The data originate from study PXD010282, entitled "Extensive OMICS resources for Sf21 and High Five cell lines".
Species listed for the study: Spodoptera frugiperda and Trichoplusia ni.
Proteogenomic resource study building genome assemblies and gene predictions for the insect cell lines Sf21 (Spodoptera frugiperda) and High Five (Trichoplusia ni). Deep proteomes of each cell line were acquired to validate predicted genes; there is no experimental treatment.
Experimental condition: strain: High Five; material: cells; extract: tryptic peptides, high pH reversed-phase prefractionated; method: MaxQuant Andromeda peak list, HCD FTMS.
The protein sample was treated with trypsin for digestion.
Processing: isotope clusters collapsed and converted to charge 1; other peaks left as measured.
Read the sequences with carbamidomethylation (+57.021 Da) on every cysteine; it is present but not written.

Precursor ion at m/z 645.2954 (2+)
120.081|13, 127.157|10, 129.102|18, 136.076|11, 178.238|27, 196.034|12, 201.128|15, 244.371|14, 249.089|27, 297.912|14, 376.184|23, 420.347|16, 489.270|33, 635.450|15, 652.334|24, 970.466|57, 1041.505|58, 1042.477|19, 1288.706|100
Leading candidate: M(+15.99)TAGNFYLNDK (prob. 60%); else M(+15.99)TAGNFYINDK (prob. 40%)
Neutral mass: 1288.576 Da
Matched peaks (top candidate):
120.081|13 [imm(F)], 127.157|10 [?], 129.102|18 [y1-H2O], 136.076|11 [imm(Y)], 178.238|27 [?], 196.034|12 [?], 201.128|15 [?], 244.371|14 [?], 249.089|27 [b2], 297.912|14 [?], 376.184|23 [y3], 420.347|16 [?], 489.270|33 [y4], 635.450|15 [?], 652.334|24 [y5], 970.466|57 [y8], 1041.505|58 [y9], 1042.477|19 [?], 1288.706|100 [?]